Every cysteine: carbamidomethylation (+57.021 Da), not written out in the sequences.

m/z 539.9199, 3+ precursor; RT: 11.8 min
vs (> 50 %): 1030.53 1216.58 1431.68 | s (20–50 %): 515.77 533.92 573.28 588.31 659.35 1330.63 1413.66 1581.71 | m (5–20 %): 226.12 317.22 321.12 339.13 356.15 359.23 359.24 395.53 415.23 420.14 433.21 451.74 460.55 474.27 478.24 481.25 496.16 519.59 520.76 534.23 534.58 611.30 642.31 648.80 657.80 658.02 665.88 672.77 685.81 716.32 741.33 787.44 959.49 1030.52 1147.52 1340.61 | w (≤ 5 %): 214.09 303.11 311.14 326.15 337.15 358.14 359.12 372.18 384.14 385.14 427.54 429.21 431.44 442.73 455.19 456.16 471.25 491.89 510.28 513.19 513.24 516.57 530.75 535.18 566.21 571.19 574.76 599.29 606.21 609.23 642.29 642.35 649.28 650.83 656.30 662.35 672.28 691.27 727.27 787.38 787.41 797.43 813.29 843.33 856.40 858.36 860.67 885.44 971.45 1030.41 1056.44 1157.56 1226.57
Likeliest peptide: GETNADAGDKANDAIR [firm]
Modifications: none | Calculated monoisotopic mass: 1616.7390 Da | Precursor mass error: -0.7 ppm | Protein match: NAD-specific glutamate dehydrogenase GdhZ (gdhZ, A0A0H3C571) | Location: 1097-1112 | Protein's organism: Caulobacter vibrioides | Observed mass: 1616.738 Da | Residues the ladder does not order: G1-E2, A14-R16
Identified fragments:
- 359.12: int(DAGD)
- 359.24: y3
- 385.14: b4-NH3
- 429.21: int(DKAN)
- 442.73: y8-H2O²⁺
- 451.74: y8²⁺
- 455.19: b5-H2O
- 456.16: b5-NH3
- 474.27: y4
- 515.77: y10²⁺
- 533.92: precursor-H2O³⁺
- 571.19: b6-NH3
- 573.28: y11²⁺
- 588.31: y5
- 642.31: y6-NH3
- 659.35: y6
- 787.44: y7
- 813.29: b9-H2O
- 885.44: y8-NH3
- 959.49: y9
- 1030.53: y10
- 1216.58: y12
- 1330.63: y13
- 1413.66: y14-H2O
- 1431.68: y14

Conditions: Sample species: Caulobacter vibrioides NA1000. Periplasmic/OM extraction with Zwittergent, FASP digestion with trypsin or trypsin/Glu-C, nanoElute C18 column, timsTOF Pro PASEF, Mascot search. Digestion was done with trypsin. Recorded on timsTOF Pro.